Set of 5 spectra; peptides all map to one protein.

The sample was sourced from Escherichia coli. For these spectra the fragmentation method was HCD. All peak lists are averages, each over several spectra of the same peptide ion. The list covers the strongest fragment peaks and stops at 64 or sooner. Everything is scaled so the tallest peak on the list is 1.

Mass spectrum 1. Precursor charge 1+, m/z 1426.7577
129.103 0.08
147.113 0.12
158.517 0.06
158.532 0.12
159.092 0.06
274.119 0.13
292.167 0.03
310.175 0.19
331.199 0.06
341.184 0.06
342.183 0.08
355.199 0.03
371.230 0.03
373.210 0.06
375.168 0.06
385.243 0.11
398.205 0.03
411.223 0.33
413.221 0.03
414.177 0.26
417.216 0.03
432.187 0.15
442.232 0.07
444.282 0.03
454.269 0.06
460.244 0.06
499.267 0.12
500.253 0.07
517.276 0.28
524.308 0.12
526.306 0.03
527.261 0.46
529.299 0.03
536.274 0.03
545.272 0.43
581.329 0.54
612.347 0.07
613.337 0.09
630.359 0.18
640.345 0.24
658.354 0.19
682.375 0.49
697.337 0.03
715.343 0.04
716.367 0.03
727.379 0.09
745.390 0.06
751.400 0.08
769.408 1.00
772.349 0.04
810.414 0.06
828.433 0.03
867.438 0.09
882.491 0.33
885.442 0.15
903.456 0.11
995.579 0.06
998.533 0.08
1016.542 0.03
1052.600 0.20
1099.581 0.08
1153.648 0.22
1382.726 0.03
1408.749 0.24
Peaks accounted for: 147.113 is y1+ +K, 310.175 is y2+ +Y, 411.223 is y3+ +T, 524.308 is y4+ +I, 581.329 is y5+ +G, 682.375 is y6+ +T, 769.408 is y7+ +S, 882.491 is y8+ +I, 995.579 is y9+ +L, 1052.600 is y10+ +G, 1153.648 is y11+ +T, 274.119 is b2+ +SW, 375.168 is b3+ +T, 432.187 is b4+ +G, 545.272 is b5+ +L, 658.354 is b6+ +I, 745.390 is b7+ +S, 903.456 is b9+ +TG, 1016.542 is b10+ +I, 129.103 is y1-H2O+, 292.167 is y2-H2O+, 751.400 is y7-H2O+, 640.345 is b6-H2O+, 727.379 is b7-H2O+, 828.433 is b8-H2O+, 885.442 is b9-H2O+, 998.533 is b10-H2O+, 1099.581 is b11-H2O+, 517.276 is a5+, 630.359 is a6+, 1408.749 is prec-H2O+, 371.230 is GLIS internal, 373.210 is TGIT internal, 385.243 is TGLI internal, 159.092 is immonium W
Peptide: SWTGLISTGITYK [confident, 99%]

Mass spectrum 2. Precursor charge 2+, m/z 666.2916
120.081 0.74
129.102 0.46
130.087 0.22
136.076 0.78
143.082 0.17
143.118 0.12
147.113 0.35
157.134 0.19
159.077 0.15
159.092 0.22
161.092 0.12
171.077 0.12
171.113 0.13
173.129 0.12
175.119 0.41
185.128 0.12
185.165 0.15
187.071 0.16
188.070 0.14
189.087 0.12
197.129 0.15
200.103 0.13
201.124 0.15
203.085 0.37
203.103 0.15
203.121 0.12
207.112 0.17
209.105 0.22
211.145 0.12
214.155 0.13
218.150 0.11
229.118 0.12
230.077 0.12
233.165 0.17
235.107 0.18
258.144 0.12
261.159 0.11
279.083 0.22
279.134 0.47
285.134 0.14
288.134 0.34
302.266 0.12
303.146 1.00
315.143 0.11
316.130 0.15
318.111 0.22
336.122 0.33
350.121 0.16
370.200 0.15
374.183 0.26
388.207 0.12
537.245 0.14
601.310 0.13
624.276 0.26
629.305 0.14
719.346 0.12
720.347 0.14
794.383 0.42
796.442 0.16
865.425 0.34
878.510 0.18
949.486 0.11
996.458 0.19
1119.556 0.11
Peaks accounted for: 303.146 is y2+ +HF, 374.183 is y3+ +A, 537.245 is y4+ +Y, 624.276 is y5+ +S, 794.383 is y7+ +GL, 865.425 is y8+ +A, 996.458 is y9+ +M, 189.087 is b2+ +ST, 336.122 is b3+ +M[+15.9949], 285.134 is y2-H2O+, 719.346 is y6-H2O+, 171.077 is b2-H2O+, 318.111 is b3-H2O+, 161.092 is a2+, 258.144 is GLS internal, 350.121 is M[+15.9949]MA internal, 120.081 is immonium F, 136.076 is immonium Y
Peptide: STM[+15.9949]MAGLSYAHF [confident, 99%]

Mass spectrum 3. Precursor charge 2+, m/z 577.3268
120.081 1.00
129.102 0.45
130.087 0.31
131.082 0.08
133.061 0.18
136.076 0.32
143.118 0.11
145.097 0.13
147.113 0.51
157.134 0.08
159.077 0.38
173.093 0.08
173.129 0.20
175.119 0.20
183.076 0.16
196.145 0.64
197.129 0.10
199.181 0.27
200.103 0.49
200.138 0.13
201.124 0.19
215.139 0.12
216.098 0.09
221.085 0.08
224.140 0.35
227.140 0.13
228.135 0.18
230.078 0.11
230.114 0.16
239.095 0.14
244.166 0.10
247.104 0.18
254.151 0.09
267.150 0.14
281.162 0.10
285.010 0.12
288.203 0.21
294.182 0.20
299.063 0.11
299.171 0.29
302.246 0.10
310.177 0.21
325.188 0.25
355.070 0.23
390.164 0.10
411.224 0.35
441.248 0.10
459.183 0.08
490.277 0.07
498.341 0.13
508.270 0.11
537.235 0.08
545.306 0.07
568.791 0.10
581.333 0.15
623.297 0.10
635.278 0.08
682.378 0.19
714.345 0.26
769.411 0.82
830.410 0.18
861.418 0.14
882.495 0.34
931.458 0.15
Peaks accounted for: 147.113 is y1+ +K, 310.177 is y2+ +Y, 411.224 is y3+ +T, 581.333 is y5+ +GI, 682.378 is y6+ +T, 769.411 is y7+ +S, 882.495 is y8+ +I, 159.077 is b2+ +TG, 129.102 is y1-H2O+, 130.087 is y1-NH3+, 254.151 is b3-H2O+, 131.082 is a2+, 244.166 is a3+, 136.076 is immonium Y
Peptide: TGLISTGITYK [confident, 99%]

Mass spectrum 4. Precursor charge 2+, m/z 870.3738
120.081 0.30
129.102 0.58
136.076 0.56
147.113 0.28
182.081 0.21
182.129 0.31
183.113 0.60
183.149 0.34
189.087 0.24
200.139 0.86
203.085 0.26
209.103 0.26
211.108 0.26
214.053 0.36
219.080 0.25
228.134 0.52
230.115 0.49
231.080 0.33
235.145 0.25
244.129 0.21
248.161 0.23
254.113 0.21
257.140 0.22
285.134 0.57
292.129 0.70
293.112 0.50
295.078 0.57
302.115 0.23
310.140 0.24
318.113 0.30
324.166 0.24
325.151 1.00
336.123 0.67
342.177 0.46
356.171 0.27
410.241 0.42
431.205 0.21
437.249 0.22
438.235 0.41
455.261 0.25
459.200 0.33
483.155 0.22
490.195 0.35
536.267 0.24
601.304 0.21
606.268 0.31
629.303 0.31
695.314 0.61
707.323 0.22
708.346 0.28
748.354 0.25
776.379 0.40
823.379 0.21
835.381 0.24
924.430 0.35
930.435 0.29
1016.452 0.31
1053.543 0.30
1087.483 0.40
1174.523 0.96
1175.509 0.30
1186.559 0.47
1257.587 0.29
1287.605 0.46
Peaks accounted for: 182.081 is y1+ +Y, 310.140 is y2+ +Q, 695.314 is y5+ +HFT, 1016.452 is y8+ +SYA, 1186.559 is y10+ +GL, 1257.587 is y11+ +A, 629.303 is y11++, 189.087 is b2+ +ST, 336.123 is b3+ +M[+15.9949], 483.155 is b4+ +M[+15.9949], 292.129 is y2-H2O+, 293.112 is y2-NH3+, 748.354 is y6-H2O+, 318.113 is b3-H2O+, 490.195 is b5-CH4SO+, 356.171 is AHF internal, 459.200 is SYAH internal, 120.081 is immonium F, 136.076 is immonium Y
Peptide: STM[+15.9949]M[+15.9949]AGLSYAHFTQY [confident, 99%]

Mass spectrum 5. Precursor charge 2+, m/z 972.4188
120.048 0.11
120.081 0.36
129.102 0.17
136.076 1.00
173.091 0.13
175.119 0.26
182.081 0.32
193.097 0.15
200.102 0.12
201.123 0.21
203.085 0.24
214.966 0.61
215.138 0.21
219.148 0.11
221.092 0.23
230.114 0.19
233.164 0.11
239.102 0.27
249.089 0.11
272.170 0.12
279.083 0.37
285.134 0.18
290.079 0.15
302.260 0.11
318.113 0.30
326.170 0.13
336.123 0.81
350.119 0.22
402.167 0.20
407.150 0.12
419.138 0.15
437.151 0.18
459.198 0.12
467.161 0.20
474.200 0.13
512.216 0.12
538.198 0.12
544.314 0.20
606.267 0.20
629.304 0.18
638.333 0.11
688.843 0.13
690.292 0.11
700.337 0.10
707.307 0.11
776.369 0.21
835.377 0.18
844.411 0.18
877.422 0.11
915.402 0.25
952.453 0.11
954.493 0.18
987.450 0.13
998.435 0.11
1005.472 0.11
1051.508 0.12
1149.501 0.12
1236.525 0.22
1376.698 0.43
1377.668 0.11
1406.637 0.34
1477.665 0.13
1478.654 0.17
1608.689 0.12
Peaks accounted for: 182.081 is y1+ +Y, 239.102 is y2+ +G, 402.167 is y3+ +Y, 915.402 is y7+, 1149.501 is y9+ +YA, 1236.525 is y10+ +S, 1406.637 is y12+ +GL, 1477.665 is y13+ +A, 1608.689 is y14+ +M, 336.123 is b3+ +STM[+15.9949], 467.161 is b4+ +M, 538.198 is b5+ +A, 221.092 is y2-H2O+, 512.216 is y4-H2O+, 318.113 is b3-H2O+, 474.200 is b5-CH4SO+, 690.292 is b7-H2O+, 1478.654 is b14-CH4SO+, 350.119 is M[+15.9949]MA internal, 459.198 is SYAH internal, 120.081 is immonium F, 136.076 is immonium Y
Peptide: STM[+15.9949]MAGLSYAHFTQYGY [confident, 99%]

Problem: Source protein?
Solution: MltA-interacting protein (mipA, P0A908).

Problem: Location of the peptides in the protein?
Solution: STMMAGLSYAHF (107-118), STMMAGLSYAHFTQY (107-121), STMMAGLSYAHFTQYGY (107-123), SWTGLISTGITYK (235-247), TGLISTGITYK (237-247).

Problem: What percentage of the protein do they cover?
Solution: 30 of 248 residues covered (12%).